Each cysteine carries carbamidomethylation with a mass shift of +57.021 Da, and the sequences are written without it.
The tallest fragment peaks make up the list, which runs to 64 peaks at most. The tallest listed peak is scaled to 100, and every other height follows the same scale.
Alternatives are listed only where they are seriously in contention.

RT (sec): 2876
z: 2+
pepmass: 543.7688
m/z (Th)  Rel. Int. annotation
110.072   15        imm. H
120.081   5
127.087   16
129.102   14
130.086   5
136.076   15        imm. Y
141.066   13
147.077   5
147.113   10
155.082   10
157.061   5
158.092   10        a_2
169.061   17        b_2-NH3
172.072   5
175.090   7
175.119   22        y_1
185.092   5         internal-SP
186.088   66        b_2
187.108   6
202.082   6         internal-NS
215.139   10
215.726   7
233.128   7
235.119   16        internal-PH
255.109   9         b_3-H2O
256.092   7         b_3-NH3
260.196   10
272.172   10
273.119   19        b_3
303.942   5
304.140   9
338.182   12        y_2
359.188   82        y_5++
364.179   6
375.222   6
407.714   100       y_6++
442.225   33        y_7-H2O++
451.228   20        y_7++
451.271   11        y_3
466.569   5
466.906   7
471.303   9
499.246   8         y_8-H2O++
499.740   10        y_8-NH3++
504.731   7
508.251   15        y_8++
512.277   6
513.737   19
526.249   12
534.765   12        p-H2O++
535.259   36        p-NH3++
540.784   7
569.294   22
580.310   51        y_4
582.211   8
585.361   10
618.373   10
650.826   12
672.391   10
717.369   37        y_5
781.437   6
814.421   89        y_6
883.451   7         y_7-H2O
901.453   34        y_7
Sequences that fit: {"ANSPHELYR": "secure, 99%"}
PTMs: none
Calculated monoisotopic mass: 1085.5254 Da
Error: -2.2 ppm
Share of listed intensity explained: 71%
Source protein: Collagen alpha-2(VI) chain (Col6a2, Q02788)
Measured neutral mass: 1085.523 Da
Termini: one end was not made by the enzyme

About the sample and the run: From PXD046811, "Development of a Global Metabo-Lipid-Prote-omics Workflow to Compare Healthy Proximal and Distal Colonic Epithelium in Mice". The sample was prepared from Mus musculus. MTBE/MeOH/NH4Cl extraction; protein pellet lysed in urea, reduced, alkylated, trypsin digested, C18 desalted; nanoLC Q Exactive HF-X, DDA, positive mode. Sample conditions: genotype: wild type; health: healthy. The protease here was trypsin. Acquisition details: instrument Q Exactive HF-X, fragmentation HCD.